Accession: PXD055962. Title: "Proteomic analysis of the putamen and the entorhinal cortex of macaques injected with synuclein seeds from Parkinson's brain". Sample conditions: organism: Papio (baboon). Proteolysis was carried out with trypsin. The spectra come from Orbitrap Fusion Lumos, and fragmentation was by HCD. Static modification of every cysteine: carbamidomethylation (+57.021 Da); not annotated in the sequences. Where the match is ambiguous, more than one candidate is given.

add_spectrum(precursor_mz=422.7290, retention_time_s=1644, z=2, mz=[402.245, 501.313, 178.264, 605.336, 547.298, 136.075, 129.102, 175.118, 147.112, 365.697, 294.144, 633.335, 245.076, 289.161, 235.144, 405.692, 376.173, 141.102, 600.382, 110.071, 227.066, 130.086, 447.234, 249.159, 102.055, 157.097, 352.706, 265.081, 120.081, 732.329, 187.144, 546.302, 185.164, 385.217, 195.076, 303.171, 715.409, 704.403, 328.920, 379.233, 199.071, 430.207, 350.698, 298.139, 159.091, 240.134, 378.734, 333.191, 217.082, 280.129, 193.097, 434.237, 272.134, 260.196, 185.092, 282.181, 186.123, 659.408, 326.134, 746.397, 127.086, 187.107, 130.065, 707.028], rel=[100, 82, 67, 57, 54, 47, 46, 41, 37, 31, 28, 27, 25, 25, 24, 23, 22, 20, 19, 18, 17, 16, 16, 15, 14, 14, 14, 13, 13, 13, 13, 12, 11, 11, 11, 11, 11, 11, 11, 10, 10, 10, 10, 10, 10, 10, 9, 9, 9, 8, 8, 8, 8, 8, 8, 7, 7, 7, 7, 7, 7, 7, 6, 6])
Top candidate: EDVVLNR
Probability: 99%
Modifications: none
Precursor mass error: -1.9 ppm
Bonds covered: 6 of 6
Source protein: Protein-tyrosine kinase 2-beta (PTK2B, A0A2I3MDU3)
Residues: 423-429
Order not shown by the fragments: none
Annotation: 175.118 [y1] | 289.161 [y2] | 402.245 [y3] | 501.313 [y4] | 600.382 [y5] | 715.409 [y6] | 245.076 [b2] | 272.134 [y2-NH3] | 385.217 [y3-NH3] | 227.066 [b2-H2O] | 326.134 [b3-H2O] | 102.055 [a1] | 217.082 [a2]